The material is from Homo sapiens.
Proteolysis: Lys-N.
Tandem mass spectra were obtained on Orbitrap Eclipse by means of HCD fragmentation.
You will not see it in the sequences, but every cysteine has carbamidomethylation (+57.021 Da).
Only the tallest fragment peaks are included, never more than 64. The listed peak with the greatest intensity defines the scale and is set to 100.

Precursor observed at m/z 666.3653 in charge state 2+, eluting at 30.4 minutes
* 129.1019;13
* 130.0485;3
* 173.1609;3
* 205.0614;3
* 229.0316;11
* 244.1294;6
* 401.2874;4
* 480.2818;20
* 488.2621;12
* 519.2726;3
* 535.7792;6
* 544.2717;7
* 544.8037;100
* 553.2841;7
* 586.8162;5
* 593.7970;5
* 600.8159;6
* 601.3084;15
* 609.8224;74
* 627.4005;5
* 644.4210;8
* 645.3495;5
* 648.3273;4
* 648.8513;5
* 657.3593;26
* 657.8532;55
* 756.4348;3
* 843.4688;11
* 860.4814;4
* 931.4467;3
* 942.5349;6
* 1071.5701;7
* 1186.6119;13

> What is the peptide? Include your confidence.
KDEVSESRRLL (confidence 99%)

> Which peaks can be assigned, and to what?
m/z 544.8037: y9++
m/z 657.8532: precursor-NH3++
m/z 657.3593: precursor-H2O++
m/z 480.2818: y8++
m/z 1186.6119: y10-NH3
m/z 843.4688: y7-NH3
m/z 644.4210: y5
m/z 544.2717: b9++
m/z 1071.5701: y9-NH3
m/z 942.5349: y8-NH3
m/z 244.1294: b2
m/z 600.8159: b10++
m/z 593.7970: y10-NH3++
m/z 627.4005: y5-NH3
m/z 401.2874: y3
m/z 860.4814: y7
m/z 931.4467: b8
m/z 756.4348: y6-NH3

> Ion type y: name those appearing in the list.
y3, y5, y7, y8 and y9.

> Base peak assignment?
Ion y9++ is the peak at m/z 544.8037: the last 9 residues (EVSESRRLL), charge 2+.

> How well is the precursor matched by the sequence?
The mass error is -3.3 ppm, as the calculated m/z is 666.3675.